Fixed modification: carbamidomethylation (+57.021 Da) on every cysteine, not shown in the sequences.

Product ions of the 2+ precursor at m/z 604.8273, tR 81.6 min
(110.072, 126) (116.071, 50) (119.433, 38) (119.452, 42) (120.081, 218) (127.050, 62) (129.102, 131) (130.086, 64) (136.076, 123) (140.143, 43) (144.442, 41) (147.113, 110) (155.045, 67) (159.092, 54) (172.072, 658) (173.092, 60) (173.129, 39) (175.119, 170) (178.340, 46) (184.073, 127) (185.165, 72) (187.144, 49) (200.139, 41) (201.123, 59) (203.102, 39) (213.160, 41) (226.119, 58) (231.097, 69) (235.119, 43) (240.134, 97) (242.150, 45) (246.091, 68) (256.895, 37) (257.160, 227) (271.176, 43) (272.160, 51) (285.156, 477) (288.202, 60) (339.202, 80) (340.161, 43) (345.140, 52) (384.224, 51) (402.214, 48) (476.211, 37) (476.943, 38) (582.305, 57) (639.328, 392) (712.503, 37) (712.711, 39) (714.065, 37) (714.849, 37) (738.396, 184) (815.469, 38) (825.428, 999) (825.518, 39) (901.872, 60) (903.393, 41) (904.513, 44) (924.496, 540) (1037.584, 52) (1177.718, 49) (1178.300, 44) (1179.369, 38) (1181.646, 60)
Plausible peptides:
  GNIVSVGYMLR	99%
Calculated mass: 1207.6383 Da | Precursor error: +1.4 ppm | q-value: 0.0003 | Source protein: Nad binding dehydrogenase (A0A0F7SR85) | Protein's organism: Phaffia rhodozyma | Observed mass: 1207.640 Da | Order taken from the database: G1-N2, Y8-M9
Peak annotations:
(110.072, 126) [unassigned] (116.071, 50) [unassigned] (119.433, 38) [unassigned] (119.452, 42) [unassigned] (120.081, 218) [unassigned] (127.050, 62) [unassigned] (129.102, 131) [unassigned] (130.086, 64) [unassigned] (136.076, 123) [imm Y] (140.143, 43) [unassigned] (144.442, 41) [unassigned] (147.113, 110) [unassigned] (155.045, 67) [b2-NH3] (159.092, 54) [unassigned] (172.072, 658) [b2] (173.092, 60) [unassigned] (173.129, 39) [unassigned] (175.119, 170) [y1] (178.340, 46) [unassigned] (184.073, 127) [unassigned] (185.165, 72) [int. IV-CO] (187.144, 49) [unassigned] (200.139, 41) [unassigned] (201.123, 59) [unassigned] (203.102, 39) [unassigned] (213.160, 41) [int. IV] (226.119, 58) [unassigned] (231.097, 69) [unassigned] (235.119, 43) [unassigned] (240.134, 97) [unassigned] (242.150, 45) [unassigned] (246.091, 68) [unassigned] (256.895, 37) [unassigned] (257.160, 227) [a3] (271.176, 43) [y2-NH3] (272.160, 51) [unassigned] (285.156, 477) [b3] (288.202, 60) [y2] (339.202, 80) [unassigned] (340.161, 43) [unassigned] (345.140, 52) [unassigned] (384.224, 51) [b4] (402.214, 48) [y3-NH3] (476.211, 37) [unassigned] (476.943, 38) [unassigned] (582.305, 57) [y4] (639.328, 392) [y5] (712.503, 37) [unassigned] (712.711, 39) [unassigned] (714.065, 37) [unassigned] (714.849, 37) [unassigned] (738.396, 184) [y6] (815.469, 38) [unassigned] (825.428, 999) [y7] (825.518, 39) [unassigned] (901.872, 60) [unassigned] (903.393, 41) [unassigned] (904.513, 44) [unassigned] (924.496, 540) [y8] (1037.584, 52) [y9] (1177.718, 49) [unassigned] (1178.300, 44) [unassigned] (1179.369, 38) [unassigned] (1181.646, 60) [unassigned]

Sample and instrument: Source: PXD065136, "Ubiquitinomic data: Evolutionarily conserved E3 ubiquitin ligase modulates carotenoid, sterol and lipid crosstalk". Taxonomy: Phaffia rhodozyma. Recorded for this sample: strain: CBS 6938; material: cells; time: 12 h culture; extract: K-ε-GG ubiquitin remnant peptide enrichment. Proteins were digested with trypsin. Instrument = Q Exactive HF-X; fragmentation = HCD.